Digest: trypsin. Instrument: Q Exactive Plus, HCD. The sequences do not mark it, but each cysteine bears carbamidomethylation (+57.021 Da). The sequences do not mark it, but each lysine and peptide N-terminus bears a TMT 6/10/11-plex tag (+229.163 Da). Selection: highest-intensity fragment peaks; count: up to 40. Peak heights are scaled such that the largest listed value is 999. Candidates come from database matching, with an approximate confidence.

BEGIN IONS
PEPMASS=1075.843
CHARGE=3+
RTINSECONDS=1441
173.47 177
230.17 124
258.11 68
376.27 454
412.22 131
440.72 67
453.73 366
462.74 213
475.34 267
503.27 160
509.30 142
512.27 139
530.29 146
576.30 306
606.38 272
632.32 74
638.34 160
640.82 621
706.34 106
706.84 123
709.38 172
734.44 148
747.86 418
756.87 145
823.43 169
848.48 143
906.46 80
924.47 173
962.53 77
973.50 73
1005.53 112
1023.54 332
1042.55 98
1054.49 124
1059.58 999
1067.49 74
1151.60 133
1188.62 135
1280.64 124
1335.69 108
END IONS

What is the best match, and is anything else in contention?
AAHEANTVQEMTMSCFEPNNQMVK
ID confidence: almost certain

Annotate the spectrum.
- 230.17: intact tag
- 258.11: int QE
- 376.27: y(1)
- 412.22: b(6)^2
- 453.73: b(7)-18^2
- 462.74: b(7)^2
- 475.34: y(2)
- 503.27: b(8)-18^2
- 509.30: b(3)
- 512.27: b(8)^2
- 530.29: y(7)^2
- 576.30: b(9)^2
- 606.38: y(3)
- 632.32: b(10)-17^2
- 638.34: b(4)
- 640.82: b(10)^2
- 706.34: b(11)^2
- 706.84: b(11)^2 M+1
- 709.38: b(5)
- 734.44: y(4)
- 747.86: b(12)-18^2
- 756.87: b(12)^2
- 823.43: b(6)
- 848.48: y(5)
- 906.46: b(7)-18
- 924.47: b(7)
- 962.53: y(6)
- 1005.53: b(8)-18
- 1023.54: b(8)
- 1042.55: y(7)-17
- 1059.58: y(7)
- 1151.60: b(9)
- 1188.62: y(8)
- 1280.64: b(10)
- 1335.69: y(9)

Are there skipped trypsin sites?
There are none.

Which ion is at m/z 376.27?
That's y(1) at m/z 376.27, in other words the last residue (K), charge 1+.

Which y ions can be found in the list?
y1, y2, y3, y4, y5, y6, y7, y8 and y9.